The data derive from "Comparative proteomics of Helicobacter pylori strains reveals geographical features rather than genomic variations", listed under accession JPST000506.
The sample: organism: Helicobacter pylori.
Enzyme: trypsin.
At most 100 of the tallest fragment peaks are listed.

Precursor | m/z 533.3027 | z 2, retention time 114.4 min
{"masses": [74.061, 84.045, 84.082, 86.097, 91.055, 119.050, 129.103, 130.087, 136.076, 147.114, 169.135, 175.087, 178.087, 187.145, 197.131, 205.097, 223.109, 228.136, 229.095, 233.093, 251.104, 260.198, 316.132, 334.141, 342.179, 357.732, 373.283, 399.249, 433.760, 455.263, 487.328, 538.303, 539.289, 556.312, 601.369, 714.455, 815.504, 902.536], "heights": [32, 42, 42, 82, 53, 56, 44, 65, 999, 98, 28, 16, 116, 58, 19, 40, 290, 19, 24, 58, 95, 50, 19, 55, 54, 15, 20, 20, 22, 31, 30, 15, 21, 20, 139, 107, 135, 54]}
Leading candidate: YSTLNNLIK
Est. probability: 99%
Modifications: none; Formula: C48H80N12O15; Theoretical neutral mass: 1064.5866 Da; Precursor error: +4.0 ppm; Intensity explained: 83%; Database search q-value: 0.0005; Observed mass: 1064.591 Da; Order taken from the database: none
Fragment annotation:
- imm. T, 74.06
- imm. K-NH3, 84.08
- imm. L/I, 86.10
- y1-H2O, 129.10
- y1-NH3, 130.09
- imm. Y, 136.08
- y1, 147.11
- a2, 223.11
- internal LN, 228.14
- internal NN, 229.10
- b2-H2O, 233.09
- b2, 251.10
- y2, 260.20
- b3-H2O, 334.14
- internal LNN, 342.18
- y6^2, 357.73
- y3, 373.28
- y7-H2O^2, 399.25
- internal LNNL, 455.26
- y4, 487.33
- y5, 601.37
- y6, 714.46
- y7, 815.50
- y8, 902.54